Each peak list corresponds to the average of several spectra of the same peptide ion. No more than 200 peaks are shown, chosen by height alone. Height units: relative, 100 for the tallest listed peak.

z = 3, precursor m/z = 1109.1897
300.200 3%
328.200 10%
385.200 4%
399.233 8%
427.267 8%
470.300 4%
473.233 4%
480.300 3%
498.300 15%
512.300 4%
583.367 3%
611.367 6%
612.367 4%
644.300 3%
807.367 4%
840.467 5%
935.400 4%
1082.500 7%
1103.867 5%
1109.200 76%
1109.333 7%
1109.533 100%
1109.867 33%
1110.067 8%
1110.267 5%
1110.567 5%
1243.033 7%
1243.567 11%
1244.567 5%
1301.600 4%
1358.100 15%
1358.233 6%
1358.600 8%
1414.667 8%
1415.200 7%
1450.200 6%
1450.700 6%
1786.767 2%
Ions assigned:
- y6, 644.30
- y7, 807.37
- y8, 935.40
- y9, 1082.50
- y20^2+, 1243.57
- y22^2+, 1358.10
- y23^2+, 1414.67
- y24^2+, 1450.20
- b3, 328.20
- b4, 427.27
- b5, 498.30
- b6, 611.37
- b8, 840.47
- b5-H2O, 480.30
- a3, 300.20
- a5, 470.30
- precursor^3+, 1109.20
- internal-DIVA, 399.23
- b6 iso1, 612.37
- precursor^3+ iso1, 1109.53
- precursor^3+ iso2, 1109.87
- y22^2+ iso1, 1358.60
- y24^2+ iso1, 1450.70
Rank 1: VDIVAINDPFINVNYM(ox)VYM(ox)FQYDSTHGK
ID confidence: 90%
Intensity explained: 82%
Backbone bonds with an ion: 9 of 27

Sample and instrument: Sample origin: Rattus norvegicus. MS2 fragmentation method: CID.